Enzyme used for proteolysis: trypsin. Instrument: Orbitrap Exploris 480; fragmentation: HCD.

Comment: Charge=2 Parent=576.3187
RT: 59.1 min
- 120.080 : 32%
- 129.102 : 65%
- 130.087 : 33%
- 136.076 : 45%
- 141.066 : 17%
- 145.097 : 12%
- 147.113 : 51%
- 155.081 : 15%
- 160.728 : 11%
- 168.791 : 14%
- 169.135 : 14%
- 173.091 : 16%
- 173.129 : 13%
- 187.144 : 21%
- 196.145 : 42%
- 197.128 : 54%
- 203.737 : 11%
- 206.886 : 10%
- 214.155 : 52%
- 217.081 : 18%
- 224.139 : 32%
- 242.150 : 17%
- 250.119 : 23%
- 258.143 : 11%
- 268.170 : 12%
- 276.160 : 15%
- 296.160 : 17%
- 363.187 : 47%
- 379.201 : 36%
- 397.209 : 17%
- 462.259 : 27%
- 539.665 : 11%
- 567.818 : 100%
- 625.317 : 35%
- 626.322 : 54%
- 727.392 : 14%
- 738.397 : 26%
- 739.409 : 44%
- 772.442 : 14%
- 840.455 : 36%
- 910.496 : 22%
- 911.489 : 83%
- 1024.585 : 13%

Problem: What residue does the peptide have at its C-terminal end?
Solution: Lysine, i.e. K.

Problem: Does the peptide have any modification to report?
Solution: No, none to report.

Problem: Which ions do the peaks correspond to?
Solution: 129.102 (y1-H2O), 214.155 (a2), 147.113 (y1), 363.187 (y3), 136.076 (immonium Y), 625.317 (y5), 130.087 (y1-NH3), 224.139 (b2-H2O), 462.259 (y4), 738.397 (y6), 910.496 (y8), 242.150 (b2), 397.209 (b4-NH3), 296.160 (b3-NH3), 276.160 (y2), 258.143 (y2-H2O)

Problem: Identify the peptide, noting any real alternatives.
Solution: QLATLYVSEK (confident, 99%)

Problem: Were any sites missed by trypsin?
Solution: No site was missed.

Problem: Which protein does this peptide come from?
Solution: Asparagine--tRNA ligase, cytoplasmic (RvY_17380-1, A0A1D1W1X4, Ramazzottius varieornatus), residues 8 to 17.